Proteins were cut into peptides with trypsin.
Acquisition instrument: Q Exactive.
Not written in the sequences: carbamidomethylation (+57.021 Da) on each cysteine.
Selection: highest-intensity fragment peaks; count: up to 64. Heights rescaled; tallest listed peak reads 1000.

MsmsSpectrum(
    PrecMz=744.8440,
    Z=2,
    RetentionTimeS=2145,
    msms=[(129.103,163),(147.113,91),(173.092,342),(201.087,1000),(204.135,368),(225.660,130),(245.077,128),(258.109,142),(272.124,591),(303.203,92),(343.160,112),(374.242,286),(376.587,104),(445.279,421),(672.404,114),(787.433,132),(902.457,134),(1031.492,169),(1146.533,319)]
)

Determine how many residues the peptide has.
Its length is 16 residues.

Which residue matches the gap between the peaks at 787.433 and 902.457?
The peaks are 115.024 apart, matching aspartate (D) with residue mass 115.027.

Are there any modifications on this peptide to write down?
Nope.

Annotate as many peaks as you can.
  147.113 y1
  204.135 y2
  303.203 y3
  374.242 y4
  445.279 y5
  672.404 y8
  787.433 y9
  902.457 y10
  1031.492 y11
  1146.533 y12
  201.087 b2
  272.124 b3
  343.160 b4
  129.103 y1-H2O
  173.092 a2
  245.077 int. DE
  258.109 int. AAD

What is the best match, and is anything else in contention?
AEAADEDDGAVAAVGK
Conf.: 99%